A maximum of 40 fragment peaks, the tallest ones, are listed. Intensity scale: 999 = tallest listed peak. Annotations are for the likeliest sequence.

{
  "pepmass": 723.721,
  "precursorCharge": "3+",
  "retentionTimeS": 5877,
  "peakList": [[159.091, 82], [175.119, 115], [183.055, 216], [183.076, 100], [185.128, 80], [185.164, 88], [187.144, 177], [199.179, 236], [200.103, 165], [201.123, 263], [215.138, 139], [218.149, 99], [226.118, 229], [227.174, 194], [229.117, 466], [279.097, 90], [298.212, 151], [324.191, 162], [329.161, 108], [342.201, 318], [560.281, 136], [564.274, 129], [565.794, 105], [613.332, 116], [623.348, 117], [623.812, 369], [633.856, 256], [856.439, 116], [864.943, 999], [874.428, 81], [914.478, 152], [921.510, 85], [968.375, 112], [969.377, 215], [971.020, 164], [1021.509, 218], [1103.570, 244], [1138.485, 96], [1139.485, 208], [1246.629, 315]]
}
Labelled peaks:
y1 +R	175.12
y11++	633.86
y15++	864.94
y16++ +V	914.48
y17++ +I	971.02
b2 +EV	229.12
b3 +I	342.20
b3-H2O	324.19
a2	201.12
Peptide: EVIVPSYDFHPIRPTTAAR - 0.90
Modified residues: none
Monoisotopic mass: 2168.1378 Da
Measured neutral mass: 2168.141 Da
Stretches of unproven order: E1-V2, P5-D8, F9-A18

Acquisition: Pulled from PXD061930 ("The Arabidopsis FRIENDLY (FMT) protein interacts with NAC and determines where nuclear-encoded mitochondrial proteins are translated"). In terms of species, the sample is from Arabidopsis thaliana. Conditions of this sample: material: seedlings; time: 8 days growth, 6 h biotin labelling; medium: liquid medium; extract: streptavidin-purified biotinylated proteins, on-bead trypsin digest. Proteolysis: trypsin. Which instrument? Q Exactive Plus.